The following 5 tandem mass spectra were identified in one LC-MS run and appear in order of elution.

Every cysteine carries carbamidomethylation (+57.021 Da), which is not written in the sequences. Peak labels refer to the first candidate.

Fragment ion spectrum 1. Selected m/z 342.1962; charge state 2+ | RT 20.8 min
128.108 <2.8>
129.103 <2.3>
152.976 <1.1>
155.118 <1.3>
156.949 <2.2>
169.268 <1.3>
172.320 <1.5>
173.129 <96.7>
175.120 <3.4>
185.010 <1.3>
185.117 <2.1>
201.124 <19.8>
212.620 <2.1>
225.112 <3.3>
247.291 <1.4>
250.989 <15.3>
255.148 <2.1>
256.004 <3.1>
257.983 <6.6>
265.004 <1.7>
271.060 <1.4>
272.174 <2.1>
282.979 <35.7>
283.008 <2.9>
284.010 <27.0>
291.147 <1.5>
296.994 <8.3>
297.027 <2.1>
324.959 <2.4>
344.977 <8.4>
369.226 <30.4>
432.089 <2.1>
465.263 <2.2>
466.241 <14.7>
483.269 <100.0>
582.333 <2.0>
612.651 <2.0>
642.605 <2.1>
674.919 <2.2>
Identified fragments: y1 at 175.120; y2 at 272.174; y3 at 369.226; y4 at 483.269; y5 at 582.333; b2 at 201.124; y2-17 at 255.148; y4-17 at 466.241; a2 at 173.129
Sequence: TVNPPR
P(correct): 0.99
Also possible: none

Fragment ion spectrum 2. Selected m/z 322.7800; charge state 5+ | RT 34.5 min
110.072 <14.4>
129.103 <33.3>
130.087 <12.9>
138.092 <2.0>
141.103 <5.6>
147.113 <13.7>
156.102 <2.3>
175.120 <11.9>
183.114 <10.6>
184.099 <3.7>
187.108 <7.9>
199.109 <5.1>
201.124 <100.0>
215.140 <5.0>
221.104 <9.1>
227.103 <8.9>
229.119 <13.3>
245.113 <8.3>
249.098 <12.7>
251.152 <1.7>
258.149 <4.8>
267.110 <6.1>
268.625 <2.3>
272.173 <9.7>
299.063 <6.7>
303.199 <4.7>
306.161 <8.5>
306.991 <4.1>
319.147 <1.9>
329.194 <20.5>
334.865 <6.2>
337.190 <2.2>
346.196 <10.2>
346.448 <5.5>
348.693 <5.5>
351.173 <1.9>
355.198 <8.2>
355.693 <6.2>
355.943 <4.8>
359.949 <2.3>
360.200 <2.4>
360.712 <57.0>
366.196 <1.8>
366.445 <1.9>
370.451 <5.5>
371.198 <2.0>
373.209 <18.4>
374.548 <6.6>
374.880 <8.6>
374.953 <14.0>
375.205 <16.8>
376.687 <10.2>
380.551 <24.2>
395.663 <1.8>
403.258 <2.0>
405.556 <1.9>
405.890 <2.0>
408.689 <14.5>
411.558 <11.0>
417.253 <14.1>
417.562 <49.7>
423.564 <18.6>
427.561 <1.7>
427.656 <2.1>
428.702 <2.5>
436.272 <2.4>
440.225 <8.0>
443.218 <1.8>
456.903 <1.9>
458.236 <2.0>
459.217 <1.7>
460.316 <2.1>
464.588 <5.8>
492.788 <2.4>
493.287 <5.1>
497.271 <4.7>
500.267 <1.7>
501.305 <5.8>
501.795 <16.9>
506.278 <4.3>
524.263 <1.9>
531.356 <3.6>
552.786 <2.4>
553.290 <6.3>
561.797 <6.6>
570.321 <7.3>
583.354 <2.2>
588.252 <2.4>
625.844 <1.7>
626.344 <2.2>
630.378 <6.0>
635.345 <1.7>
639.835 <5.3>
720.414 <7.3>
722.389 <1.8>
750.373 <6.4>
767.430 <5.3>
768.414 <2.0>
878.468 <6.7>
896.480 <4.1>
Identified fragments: y1 at 147.113; y3 at 373.209; y3(2+) at 187.108; y4 at 501.305; y4(2+) at 251.152; y7(2+) at 436.272; y8(2+) at 501.795; y8(3+) at 334.865; y9(2+) at 570.321; y9(3+) at 380.551; y10(3+) at 423.564; b2 at 229.119; y1-18 at 129.103; y1-17 at 130.087; y2-18 at 258.149; y3-18 at 355.198; y8-18(2+) at 492.788; y10-18(2+) at 625.844; a2 at 201.124; immonium H at 110.072; y10-18(2+) iso1 at 626.344
Sequence: IDLEHMRTIKPEK
P(correct): 0.99
Also possible: none

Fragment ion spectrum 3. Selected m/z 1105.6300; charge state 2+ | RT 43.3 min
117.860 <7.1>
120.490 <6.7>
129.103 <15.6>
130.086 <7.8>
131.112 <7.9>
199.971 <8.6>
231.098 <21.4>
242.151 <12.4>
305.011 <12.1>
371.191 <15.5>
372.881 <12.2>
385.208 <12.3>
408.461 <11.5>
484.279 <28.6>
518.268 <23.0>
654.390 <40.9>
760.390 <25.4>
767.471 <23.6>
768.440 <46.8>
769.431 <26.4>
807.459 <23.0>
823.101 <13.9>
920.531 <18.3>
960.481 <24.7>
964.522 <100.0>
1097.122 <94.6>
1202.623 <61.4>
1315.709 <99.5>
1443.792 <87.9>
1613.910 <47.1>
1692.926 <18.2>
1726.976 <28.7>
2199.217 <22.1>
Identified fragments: y4 at 518.268; y6 at 760.390; y8 at 960.481; y10 at 1202.623; y11 at 1315.709; y12 at 1443.792; y14 at 1613.910; y14(2+) at 807.459; y15 at 1726.976; y16(2+) at 920.531; b3 at 242.151; b4 at 371.191; b5 at 484.279; b7 at 654.390; b8 at 767.471; precursor-17(2+) at 1097.122; int. AAEI at 385.208
Sequence: VAAEILGIKLNKAEIEQSQR
P(correct): 0.99
Also possible: none

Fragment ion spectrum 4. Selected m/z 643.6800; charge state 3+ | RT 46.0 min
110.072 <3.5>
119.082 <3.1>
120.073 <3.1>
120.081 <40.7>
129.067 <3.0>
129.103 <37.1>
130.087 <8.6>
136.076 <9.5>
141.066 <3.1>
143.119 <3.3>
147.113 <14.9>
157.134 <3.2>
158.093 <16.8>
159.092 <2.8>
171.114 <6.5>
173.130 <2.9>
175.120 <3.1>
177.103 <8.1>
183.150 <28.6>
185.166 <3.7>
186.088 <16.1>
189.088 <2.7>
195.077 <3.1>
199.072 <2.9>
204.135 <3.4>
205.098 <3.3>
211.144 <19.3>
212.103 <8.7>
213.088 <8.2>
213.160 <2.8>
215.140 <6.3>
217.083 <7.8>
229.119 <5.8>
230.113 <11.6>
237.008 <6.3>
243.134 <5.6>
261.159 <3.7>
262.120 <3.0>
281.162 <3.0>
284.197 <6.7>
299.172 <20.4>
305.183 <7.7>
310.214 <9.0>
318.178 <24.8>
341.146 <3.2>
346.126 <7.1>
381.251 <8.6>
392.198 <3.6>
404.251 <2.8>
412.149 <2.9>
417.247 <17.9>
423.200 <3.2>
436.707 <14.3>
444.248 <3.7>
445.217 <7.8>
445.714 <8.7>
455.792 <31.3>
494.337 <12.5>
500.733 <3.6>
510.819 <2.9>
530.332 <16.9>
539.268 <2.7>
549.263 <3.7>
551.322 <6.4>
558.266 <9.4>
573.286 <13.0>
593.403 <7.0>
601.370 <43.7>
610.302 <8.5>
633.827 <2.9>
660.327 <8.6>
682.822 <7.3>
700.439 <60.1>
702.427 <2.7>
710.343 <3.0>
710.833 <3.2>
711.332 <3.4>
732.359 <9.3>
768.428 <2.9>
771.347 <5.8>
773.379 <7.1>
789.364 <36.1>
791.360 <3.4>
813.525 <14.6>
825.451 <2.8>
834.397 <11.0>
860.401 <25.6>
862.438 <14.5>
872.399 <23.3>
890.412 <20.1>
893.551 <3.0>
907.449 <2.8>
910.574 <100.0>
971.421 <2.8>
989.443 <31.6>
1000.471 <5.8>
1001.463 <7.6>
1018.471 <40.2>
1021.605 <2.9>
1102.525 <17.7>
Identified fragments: y1 at 147.113; y2 at 261.159; y3 at 318.178; y4 at 417.247; y5 at 530.332; y6 at 601.370; y7 at 700.439; y8 at 813.525; y9 at 910.574; y9(2+) at 455.792; b4 at 444.248; b5 at 573.286; b6 at 660.327; b7 at 789.364; b8 at 890.412; b8(2+) at 445.714; b9 at 1018.471; b10(2+) at 558.266; y1-18 at 129.103; y1-17 at 130.087; y9-17 at 893.551; y10-17 at 1021.605; b2-17 at 211.144; b7-18 at 771.347; b8-18 at 872.399; b8-18(2+) at 436.707; b9-18 at 1000.471; b9-18(2+) at 500.733; b10-18(2+) at 549.263; b16-18(2+) at 825.451; int. VA-28 at 143.119; int. VA at 171.114; int. LV-28 at 185.166; int. SE-28 at 189.088; int. SE-18 at 199.072; int. TQ-18 at 212.103; int. LV at 213.160; int. SE at 217.083; int. TQ at 230.113; int. LVA at 284.197; int. PLV at 310.214; int. SEE at 346.126; int. PLVA at 381.251; int. PLVAL at 494.337; int. PLVALV at 593.403
Sequence: KVSEESETQPLVALVGNK picked at isotope +1
P(correct): 0.90
Also possible: none

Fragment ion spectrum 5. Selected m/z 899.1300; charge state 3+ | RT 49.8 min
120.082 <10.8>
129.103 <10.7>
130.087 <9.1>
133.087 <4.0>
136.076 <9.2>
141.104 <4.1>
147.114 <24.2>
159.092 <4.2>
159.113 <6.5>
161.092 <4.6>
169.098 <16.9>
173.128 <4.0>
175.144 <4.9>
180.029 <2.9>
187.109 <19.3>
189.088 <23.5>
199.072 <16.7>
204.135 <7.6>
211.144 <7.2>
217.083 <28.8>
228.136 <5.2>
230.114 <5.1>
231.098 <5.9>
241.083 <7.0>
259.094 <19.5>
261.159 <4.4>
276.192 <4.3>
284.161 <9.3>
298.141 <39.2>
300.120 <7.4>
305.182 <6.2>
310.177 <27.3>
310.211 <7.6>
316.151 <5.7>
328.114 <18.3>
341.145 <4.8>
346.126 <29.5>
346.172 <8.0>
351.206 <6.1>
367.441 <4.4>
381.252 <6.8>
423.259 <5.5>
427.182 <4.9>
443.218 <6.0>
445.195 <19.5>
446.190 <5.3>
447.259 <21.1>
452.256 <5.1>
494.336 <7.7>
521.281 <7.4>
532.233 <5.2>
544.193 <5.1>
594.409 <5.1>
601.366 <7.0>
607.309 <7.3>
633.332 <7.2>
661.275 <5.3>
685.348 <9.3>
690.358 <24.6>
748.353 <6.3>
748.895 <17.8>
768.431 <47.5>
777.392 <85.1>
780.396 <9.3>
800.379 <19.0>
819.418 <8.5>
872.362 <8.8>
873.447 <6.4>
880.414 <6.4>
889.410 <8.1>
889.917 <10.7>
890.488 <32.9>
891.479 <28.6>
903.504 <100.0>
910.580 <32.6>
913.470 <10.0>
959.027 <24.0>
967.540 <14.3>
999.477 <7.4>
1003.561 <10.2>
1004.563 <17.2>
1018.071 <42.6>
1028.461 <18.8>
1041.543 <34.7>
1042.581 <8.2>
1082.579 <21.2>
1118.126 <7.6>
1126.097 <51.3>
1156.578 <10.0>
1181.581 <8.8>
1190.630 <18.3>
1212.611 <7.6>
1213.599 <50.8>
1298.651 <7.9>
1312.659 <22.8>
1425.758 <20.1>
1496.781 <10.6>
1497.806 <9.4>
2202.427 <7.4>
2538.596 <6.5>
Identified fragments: y3 at 443.218; y5 at 685.348; y6 at 800.379; y7 at 913.470; y8 at 1041.543; y8(2+) at 521.281; y9 at 1156.578; y10 at 1213.599; y10(2+) at 607.309; y11 at 1312.659; y12 at 1425.758; y13 at 1496.781; y13(2+) at 748.895; y16(2+) at 903.504; y17(2+) at 967.540; y18(2+) at 1018.071; y19(2+) at 1082.579; y20(2+) at 1126.097; y21(2+) at 1190.630; y23(2+) at 1298.651; b2 at 187.109; b3 at 316.151; b4 at 445.195; b5 at 532.233; b6 at 661.275; y17-17(2+) at 959.027; b2-18 at 169.098; b3-18 at 298.141; b4-18 at 427.182; b8-18 at 872.362; b11-18 at 1181.581; a2 at 159.113; int. SE-28 at 189.088; int. SE-18 at 199.072; int. PL at 211.144; int. SE at 217.083; int. TQ at 230.114; int. ET at 231.098; int. EE-18 at 241.083; int. EE at 259.094; int. PLV at 310.211; int. SEE-18 at 328.114; int. SEE at 346.126; int. PLVA at 381.252; int. SETQ at 446.190; int. PLVAL at 494.336
Sequence: VSEESETQPLVALVGN[Deamidated]KIDLEHMR
P(correct): 0.99
Also possible: none

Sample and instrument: The sample was prepared from Homo sapiens. Digestion enzyme: trypsin. Precursor fragmentation: HCD.